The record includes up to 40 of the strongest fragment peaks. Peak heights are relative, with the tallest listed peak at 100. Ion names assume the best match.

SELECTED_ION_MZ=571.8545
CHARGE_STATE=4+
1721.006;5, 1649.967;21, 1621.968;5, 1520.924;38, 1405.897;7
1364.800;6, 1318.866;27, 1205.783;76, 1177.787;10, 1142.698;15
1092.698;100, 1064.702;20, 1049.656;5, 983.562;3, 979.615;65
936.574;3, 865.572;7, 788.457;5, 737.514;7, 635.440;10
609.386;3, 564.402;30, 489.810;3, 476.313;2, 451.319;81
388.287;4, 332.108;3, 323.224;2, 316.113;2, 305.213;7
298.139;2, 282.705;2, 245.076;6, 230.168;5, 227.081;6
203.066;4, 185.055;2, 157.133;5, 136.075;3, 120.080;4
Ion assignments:
451.319: y1 +K[+304.2071]
564.402: y2 +I
282.705: y2++
635.440: y3 +A
737.514: b1 +[+304.2071]-K[+304.2071]
865.572: b2 +Q
979.615: b3 +N
1092.698: b4 +L
1205.783: b5 +I
1318.866: b6 +L
1405.897: b7 +S
1520.924: b8 +D
1649.967: b9 +E
1721.006: b10 +A
1064.702: a4
1177.787: a5
1621.968: a9
1142.698: prec++
185.055: internal-SD-H2O
203.066: internal-SD
245.076: internal-DE
316.113: internal-DEA
332.108: internal-SDE
305.213: whole tag
Peptide: [+304.2071]-K[+304.2071]QNLILSDEAIK[+304.2071]
Confidence: 99%
Modified residues: a TMTpro tag on the N-terminus, a TMTpro tag on K1 and a TMTpro tag on K12 | Formula: C84[13C]21H181N19[15N]6O29 | Calculated monoisotopic mass: 2283.3984 Da | Explained intensity: 90% | Bonds covered: 11 of 11 | Order taken from the database: none

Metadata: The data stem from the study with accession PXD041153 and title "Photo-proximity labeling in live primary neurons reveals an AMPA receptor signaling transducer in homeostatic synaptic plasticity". Derived from Rattus norvegicus. Photo-proximity labeling with antibody-conjugated flavin photocatalysts was used in live primary rat neurons to biotinylate and recover proteins near the GluA1 subunit of AMPA receptors. Enriched proteins were quantified by TMT multiplexed proteomics to find interactors, leading to a calcium sensor involved in homeostatic plasticity. The sample: material: primary neurons. Digestion was done with trypsin. MS/MS acquired on Orbitrap Exploris 480. Fragments with a clear isotope pattern were recalculated as singly charged ions.